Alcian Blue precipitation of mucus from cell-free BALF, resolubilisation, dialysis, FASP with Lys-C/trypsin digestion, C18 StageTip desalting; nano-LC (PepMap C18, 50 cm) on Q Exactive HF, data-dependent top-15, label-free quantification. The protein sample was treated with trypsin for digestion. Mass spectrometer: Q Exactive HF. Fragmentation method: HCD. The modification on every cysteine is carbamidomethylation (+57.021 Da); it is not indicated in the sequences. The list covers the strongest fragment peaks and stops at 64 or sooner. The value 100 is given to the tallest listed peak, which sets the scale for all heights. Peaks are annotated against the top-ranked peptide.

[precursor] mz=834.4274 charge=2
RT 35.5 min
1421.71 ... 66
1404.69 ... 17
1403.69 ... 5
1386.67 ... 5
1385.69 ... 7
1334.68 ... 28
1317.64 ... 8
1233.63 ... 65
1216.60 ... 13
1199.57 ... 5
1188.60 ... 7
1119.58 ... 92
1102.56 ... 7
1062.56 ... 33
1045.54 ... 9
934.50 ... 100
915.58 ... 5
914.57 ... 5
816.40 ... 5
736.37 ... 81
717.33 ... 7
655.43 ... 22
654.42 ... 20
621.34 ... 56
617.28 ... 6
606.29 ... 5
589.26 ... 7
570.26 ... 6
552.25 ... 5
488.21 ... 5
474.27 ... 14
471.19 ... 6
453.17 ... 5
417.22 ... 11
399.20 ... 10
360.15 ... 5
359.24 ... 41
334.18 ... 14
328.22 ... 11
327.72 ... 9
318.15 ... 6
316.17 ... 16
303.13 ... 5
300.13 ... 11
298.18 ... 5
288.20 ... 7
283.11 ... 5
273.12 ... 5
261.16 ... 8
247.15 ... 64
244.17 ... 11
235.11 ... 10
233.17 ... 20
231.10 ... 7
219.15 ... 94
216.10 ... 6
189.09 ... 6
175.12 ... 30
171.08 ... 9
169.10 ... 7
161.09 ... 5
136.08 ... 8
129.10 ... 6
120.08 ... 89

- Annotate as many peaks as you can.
  175.12 y1, 288.20 y2, 359.24 y3, 474.27 y4, 621.34 y5, 736.37 y6, 934.50 y8, 1062.56 y9, 1119.58 y10, 1233.63 y11, 1334.68 y12, 1421.71 y13, 247.15 b2, 334.18 b3, 606.29 b6, 1045.54 y9-NH3, 1102.56 y10-NH3, 1216.60 y11-NH3, 1317.64 y12-NH3, 1403.69 y13-H2O, 1404.69 y13-NH3, 316.17 b3-H2O, 417.22 b4-H2O, 589.26 b6-NH3, 816.40 b8-NH3, 219.15 a2, 161.09 int ST-CO, 171.08 int ST-H2O, 189.09 int ST, 216.10 int TN, 235.11 int FS, 273.12 int TNG, 300.13 int NGQ, 303.13 int STN, 360.15 int STNG, 399.20 int NGQV, 120.08 Imm-F

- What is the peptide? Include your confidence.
  VFSTNGQVVDFDAIR
Certainty: firm